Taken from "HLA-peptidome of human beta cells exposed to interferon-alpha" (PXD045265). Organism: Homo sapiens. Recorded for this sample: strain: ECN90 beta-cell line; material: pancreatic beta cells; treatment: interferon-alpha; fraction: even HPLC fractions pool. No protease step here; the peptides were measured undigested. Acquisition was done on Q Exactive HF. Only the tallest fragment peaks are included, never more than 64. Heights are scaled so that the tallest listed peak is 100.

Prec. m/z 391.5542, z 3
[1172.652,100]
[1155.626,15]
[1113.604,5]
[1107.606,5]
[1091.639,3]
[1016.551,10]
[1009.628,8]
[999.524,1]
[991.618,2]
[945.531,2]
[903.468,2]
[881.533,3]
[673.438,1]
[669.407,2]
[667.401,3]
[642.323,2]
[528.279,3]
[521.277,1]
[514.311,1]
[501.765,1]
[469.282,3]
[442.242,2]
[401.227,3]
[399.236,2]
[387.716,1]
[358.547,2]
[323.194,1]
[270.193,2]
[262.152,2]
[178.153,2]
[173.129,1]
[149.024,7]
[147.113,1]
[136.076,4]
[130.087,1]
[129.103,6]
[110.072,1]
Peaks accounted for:
- 262.15: y2
- 270.19: b2
- 323.19: y5++
- 387.72: y6++
- 399.24: b3
- 401.23: y3-NH3
- 514.31: y4-NH3
- 528.28: b4
- 642.32: b5
- 903.47: y7
- 999.52: y8-NH3
- 1016.55: y8
- 1172.65: prec
Proposed sequence: RLEENLRSR, very high
Mods: none
Share of listed intensity explained: 62%
Source protein: Nuclear receptor corepressor 1 (NCOR1, O75376)
Position in protein: 1848-1856
Protein's organism: Homo sapiens
Observed mass: 1171.641 Da
Stretches of unproven order: L6-R7, S8-R9